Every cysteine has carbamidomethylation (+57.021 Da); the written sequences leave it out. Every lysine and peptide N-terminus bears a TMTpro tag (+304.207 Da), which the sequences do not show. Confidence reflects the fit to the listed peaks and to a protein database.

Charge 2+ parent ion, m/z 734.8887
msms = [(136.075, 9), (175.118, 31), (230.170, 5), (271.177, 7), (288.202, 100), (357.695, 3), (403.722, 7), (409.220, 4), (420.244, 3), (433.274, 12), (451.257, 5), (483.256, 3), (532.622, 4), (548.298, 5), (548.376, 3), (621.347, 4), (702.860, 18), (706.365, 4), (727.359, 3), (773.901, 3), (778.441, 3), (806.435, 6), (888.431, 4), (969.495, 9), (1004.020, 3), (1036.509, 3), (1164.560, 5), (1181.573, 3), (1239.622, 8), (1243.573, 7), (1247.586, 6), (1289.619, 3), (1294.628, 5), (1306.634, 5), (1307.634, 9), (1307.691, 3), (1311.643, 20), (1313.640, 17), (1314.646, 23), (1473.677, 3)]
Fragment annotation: 136.075 -> immonium Y, 175.118 -> y1, 271.177 -> y2-NH3, 288.202 -> y2, 433.274 -> b1, 483.256 -> y4-NH3, 621.347 -> b3, 778.441 -> a5, 806.435 -> b5, 969.495 -> b6, 1036.509 -> y9, 1164.560 -> b8-NH3, 1181.573 -> b8
Peptide matches:
1) QSTNAYPDLR, 0.99
PTMs: only the fixed ones | Precursor mass error: -1.0 ppm | Share of listed intensity explained: 51% | Bond coverage: 6 of 9 | Organism: Homo sapiens | Observed mass: 1467.763 Da

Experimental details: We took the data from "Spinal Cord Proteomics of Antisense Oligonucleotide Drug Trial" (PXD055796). Species: Homo sapiens. The sample: run type: fraction series; material: spinal cord tissue; extract: high-pH reversed-phase peptide fraction; fraction: 57. The digesting enzyme was trypsin. Acquisition: HCD on Orbitrap Astral.